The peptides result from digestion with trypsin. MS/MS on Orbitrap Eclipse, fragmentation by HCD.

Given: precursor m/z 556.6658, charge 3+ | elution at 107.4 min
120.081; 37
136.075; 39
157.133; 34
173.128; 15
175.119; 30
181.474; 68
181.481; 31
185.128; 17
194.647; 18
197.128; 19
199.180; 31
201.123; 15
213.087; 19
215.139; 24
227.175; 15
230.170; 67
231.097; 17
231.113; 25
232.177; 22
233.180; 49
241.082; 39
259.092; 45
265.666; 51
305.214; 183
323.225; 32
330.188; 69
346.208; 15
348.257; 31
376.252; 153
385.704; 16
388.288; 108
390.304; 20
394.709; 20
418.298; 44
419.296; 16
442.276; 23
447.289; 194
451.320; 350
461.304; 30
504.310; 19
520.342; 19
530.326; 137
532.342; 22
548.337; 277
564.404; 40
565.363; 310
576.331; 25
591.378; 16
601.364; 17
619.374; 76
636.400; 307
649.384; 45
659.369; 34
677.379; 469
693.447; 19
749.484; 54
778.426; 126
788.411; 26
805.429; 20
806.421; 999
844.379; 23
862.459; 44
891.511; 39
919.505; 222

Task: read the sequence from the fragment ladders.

Converting the precursor at m/z 556.6658 (3+) to neutral mass gives 1666.976 Da.

From a start of water plus a proton (19.018), the y ions read from the C-terminal end:
y1 451.320: +432.302 = K(+304.21)
y2 565.363: +114.043 = N
y3 636.400: +71.037 = A
y4 749.484: +113.084 = L/I
How far from the last y ion to MH+? 918.50 = residues left unassigned

The b ladder begins at 1.007 (a proton) and is read from the N-terminus:
b1 376.252: +375.245 = A with the terminal +304.21
b2 447.289: +71.037 = A
b3 548.337: +101.048 = T
b4 677.379: +129.042 = E
b5 806.421: +129.042 = E
b6 919.505: +113.084 = L/I

matched_peptide = (tmtpro)-AATEELLANK(tmtpro); calculated_mass = 1666.975 Da. Caveat: nothing in these steps tells L from I.

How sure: very high, 99%
Annotated peaks: 157.133 is int LA-CO, 185.128 is int LA, 199.180 is int LL-CO, 213.087 is int TE-H2O, 227.175 is int LL, 231.097 is int TE, 241.082 is int EE-H2O, 259.092 is int EE, 305.214 is whole tag, 348.257 is a1, 376.252 is b1, 419.296 is a2, 447.289 is b2, 451.320 is y1, 520.342 is a3, 530.326 is b3-H2O, 548.337 is b3, 565.363 is y2, 619.374 is y3-NH3, 636.400 is y3, 649.384 is a4, 659.369 is b4-H2O, 677.379 is b4, 749.484 is y4, 778.426 is a5, 788.411 is b5-H2O, 806.421 is b5, 891.511 is a6, 919.505 is b6